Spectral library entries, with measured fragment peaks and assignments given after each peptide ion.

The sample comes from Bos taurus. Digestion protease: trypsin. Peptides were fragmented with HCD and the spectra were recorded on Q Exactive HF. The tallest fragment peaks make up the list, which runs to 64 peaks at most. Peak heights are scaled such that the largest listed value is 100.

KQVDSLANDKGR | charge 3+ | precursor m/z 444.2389
129.10	43	?
147.07	10	?
149.04	11	?
172.11	6	y3-NH3(2+)
173.13	9	?
175.07	5	internal DS-CO
175.12	14	y1
182.13	6	?
183.11	15	?
187.11	5	?
200.14	19	?
203.07	5	internal DS
207.03	5	?
211.11	5	?
215.11	6	?
222.13	6	?
228.14	5	?
232.14	26	y2
238.14	5	y4(2+)
239.15	8	b2-H2O
240.13	12	b2-NH3
257.16	7	b2
286.64	7	y5-NH3(2+)
295.16	12	y5(2+)
302.13	8	internal VDS
312.18	6	?
326.14	5	?
330.67	18	y6(2+)
341.02	100	?
359.03	38	?
360.24	54	y3
387.22	8	y7(2+)
395.16	6	?
413.17	10	?
429.09	8	?
430.73	20	y8(2+)
432.89	7	?
435.77	6	?
438.56	16	precursor-NH3(3+)
471.26	9	b4
475.26	36	y4
488.24	21	y9(2+)
523.25	7	?
537.78	22	y10(2+)
540.27	8	b5-H2O
541.26	13	b5-NH3
558.29	38	b5
572.28	29	y5-NH3
589.30	71	y5
592.80	16	y11-H2O(2+)
593.30	25	y11-NH3(2+)
601.81	6	y11(2+)
636.34	6	?
643.31	23	y6-NH3
644.32	8	?
654.35	6	b6-NH3
660.34	84	y6
671.37	23	b6
742.41	7	b7
759.46	5	?
773.42	11	y7
860.46	21	y8
958.45	5	y9-NH3
975.48	35	y9
Certainty: 0.99

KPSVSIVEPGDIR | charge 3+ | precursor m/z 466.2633
110.07	5	?
120.08	100	?
129.10	9	?
130.09	3	?
136.08	4	?
143.12	3	?
147.11	10	?
158.09	4	y1-NH3
159.09	5	?
175.12	36	y1
183.11	5	?
185.16	7	?
191.12	6	?
201.12	7	?
211.11	3	?
211.18	3	?
217.10	15	?
228.14	3	?
229.12	5	?
235.11	26	?
258.14	5	?
263.10	12	?
272.17	7	?
273.12	5	?
276.16	5	?
279.16	11	y5(2+)
288.20	27	y2
290.15	4	?
332.11	3	?
356.19	4	?
378.13	3	?
433.09	3	?
436.18	4	?
438.32	3	?
453.21	12	?
456.74	3	?
457.24	4	?
460.25	7	y4
462.24	7	?
499.29	5	b5
524.24	7	?
554.25	36	?
557.30	25	y5
575.32	5	?
594.36	3	b6-H2O
612.37	18	b6
651.27	6	?
652.27	4	?
668.33	4	y6-H2O
669.28	64	?
686.35	10	y6
690.42	3	?
703.38	5	?
704.37	5	?
711.44	7	b7
718.38	5	?
729.39	3	?
757.39	4	?
766.30	10	?
767.28	5	?
784.31	66	?
817.42	8	?
831.46	3	?
833.40	7	?
Certainty: 0.99

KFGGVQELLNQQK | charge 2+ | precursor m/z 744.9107
110.07	16	?
120.08	11	Imm-F
129.10	27	y1-H2O
130.09	12	y1-NH3
136.08	16	?
147.11	11	y1
157.10	22	?
159.08	6	?
167.08	13	?
171.08	6	?
173.13	7	?
175.10	15	?
175.12	24	?
185.09	37	?
201.12	10	?
203.10	16	?
223.16	6	?
235.14	6	?
272.07	9	?
275.17	6	y2
276.17	5	b2
306.16	11	?
330.14	22	?
348.16	36	?
380.19	9	?
405.21	16	?
419.22	10	?
447.22	12	?
490.27	9	?
500.24	6	y4-NH3
517.27	8	y4
518.26	11	?
520.24	8	?
534.28	8	?
621.28	18	?
630.35	9	y5
643.31	9	?
643.81	9	?
726.39	8	?
727.40	12	?
728.38	7	b7-H2O
736.39	15	precursor-NH3(2+)
762.40	6	?
768.35	47	?
839.39	100	?
859.46	8	b8
872.47	7	y7
882.48	6	?
891.44	7	?
938.46	53	?
972.55	8	b9
983.51	8	y8-NH3
995.56	9	?
1000.52	6	y8
1054.50	10	?
1086.54	9	?
1087.52	9	?
1101.51	33	?
1103.54	9	?
1188.56	34	?
1201.57	7	?
1213.66	16	y11
1285.60	39	?
1360.71	8	y12
Certainty: 0.99

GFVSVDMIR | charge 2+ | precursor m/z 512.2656
110.07	13	?
120.08	49	Imm-F
129.10	7	?
130.09	4	?
133.04	3	?
136.08	7	?
141.10	3	?
147.11	6	?
158.09	3	y1-NH3
159.09	6	?
159.11	3	?
169.10	3	?
169.13	3	?
170.06	2	?
173.13	4	?
175.12	20	y1
177.10	34	a2
183.15	3	?
185.09	4	?
187.11	4	?
187.14	12	?
199.18	6	?
201.13	3	?
205.10	17	b2
213.09	4	?
215.14	7	?
227.18	2	?
233.16	63	?
252.11	6	?
259.14	4	?
260.20	3	?
261.16	14	?
271.18	3	y2-NH3
276.17	3	a3
302.13	3	internal SVD
321.68	2	?
344.20	4	?
362.21	4	?
398.22	6	?
419.17	5	?
419.24	9	y3
429.75	2	?
436.20	8	?
462.20	2	?
463.22	2	?
484.25	9	?
518.26	3	?
532.26	4	?
534.27	11	y4
549.28	33	?
633.34	11	y5
642.35	10	?
662.36	21	?
665.32	4	?
719.38	7	?
720.37	47	y6
745.41	2	?
763.41	100	?
773.40	5	?
795.39	4	?
796.38	7	?
819.44	17	y7
854.44	4	?
876.49	6	?
Certainty: 0.99